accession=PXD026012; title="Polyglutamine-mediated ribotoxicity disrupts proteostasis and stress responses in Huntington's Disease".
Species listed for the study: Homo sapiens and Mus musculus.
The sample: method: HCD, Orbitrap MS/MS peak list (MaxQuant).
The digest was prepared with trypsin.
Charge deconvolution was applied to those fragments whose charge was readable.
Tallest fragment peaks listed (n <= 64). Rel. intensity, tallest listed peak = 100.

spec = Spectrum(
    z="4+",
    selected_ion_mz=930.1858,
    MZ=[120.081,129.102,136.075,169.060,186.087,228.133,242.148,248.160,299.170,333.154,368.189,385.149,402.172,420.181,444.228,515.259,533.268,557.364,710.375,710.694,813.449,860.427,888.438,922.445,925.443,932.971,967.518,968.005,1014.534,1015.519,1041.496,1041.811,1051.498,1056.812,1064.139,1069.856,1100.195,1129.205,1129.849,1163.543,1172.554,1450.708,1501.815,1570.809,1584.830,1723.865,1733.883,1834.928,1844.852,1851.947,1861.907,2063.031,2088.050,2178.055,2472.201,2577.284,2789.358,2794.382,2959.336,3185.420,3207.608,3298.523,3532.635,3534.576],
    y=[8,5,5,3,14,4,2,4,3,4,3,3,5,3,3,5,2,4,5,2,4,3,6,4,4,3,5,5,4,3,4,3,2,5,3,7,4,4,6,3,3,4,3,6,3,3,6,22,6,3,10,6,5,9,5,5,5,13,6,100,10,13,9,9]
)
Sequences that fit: {"ANFSLPEK(cr)C(cam)DYM(ox)DEVTYGELEKEEAQPIVTK": "unlikely"}
Peak annotations:
  248.160 y2
  557.364 y5
  1014.534 y9
  1570.809 y14
  1733.883 y15
  1834.928 y16
  967.518 y17^2
  2063.031 y18
  2178.055 y19
  2959.336 y24
  3185.420 y26
  3298.523 y27
  1100.195 y27^3
  1129.205 y28^3
  3532.635 y29
  186.087 b2
  333.154 b3
  420.181 b4
  533.268 b5
  129.102 y1-H2O
  169.060 b2-NH3
  402.172 b4-H2O
  515.259 b5-H2O
  120.081 imm F
  136.075 imm Y